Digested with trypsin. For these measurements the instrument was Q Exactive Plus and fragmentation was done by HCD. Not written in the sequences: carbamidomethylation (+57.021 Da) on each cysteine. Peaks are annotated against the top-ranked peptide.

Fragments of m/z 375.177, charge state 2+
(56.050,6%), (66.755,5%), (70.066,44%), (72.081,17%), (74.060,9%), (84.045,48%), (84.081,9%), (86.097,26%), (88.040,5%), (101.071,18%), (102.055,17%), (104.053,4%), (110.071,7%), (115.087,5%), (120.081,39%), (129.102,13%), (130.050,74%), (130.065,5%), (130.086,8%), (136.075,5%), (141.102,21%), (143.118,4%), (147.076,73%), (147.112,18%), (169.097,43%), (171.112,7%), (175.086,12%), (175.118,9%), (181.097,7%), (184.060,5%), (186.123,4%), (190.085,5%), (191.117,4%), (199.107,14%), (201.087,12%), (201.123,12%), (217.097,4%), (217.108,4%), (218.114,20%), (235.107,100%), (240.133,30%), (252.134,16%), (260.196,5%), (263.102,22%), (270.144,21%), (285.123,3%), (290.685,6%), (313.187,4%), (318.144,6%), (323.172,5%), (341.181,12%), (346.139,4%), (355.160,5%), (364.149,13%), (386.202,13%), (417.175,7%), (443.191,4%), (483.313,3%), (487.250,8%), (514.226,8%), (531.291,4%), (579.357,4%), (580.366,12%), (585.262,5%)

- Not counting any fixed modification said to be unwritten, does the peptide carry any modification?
  No reportable modification.

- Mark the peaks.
  147.076  y1
218.114  y2
386.202  y4
487.250  y5
263.102  b2
364.149  b3
130.050  y1-NH3
201.087  y2-NH3
346.139  b3-H2O
443.191  b4-H2O
514.226  b5-H2O
585.262  b6-H2O
88.040  a1
235.107  a2
141.102  internal-PA-CO
169.097  internal-PA
171.112  internal-TP-CO
181.097  internal-TP-H2O
199.107  internal-TP
240.133  internal-PAA
252.134  internal-TPA-H2O
270.144  internal-TPA
341.181  internal-TPAA
70.066  immonium P
74.060  immonium T
84.045  immonium Q-NH3
101.071  immonium Q
120.081  immonium F

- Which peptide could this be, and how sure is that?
  DFTPAAQ - 85%

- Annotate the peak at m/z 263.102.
  Ion: b2. m/z: 263.102. Corresponds to the first 2 residues (DF), charge 1+.

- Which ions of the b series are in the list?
  b2 and b3.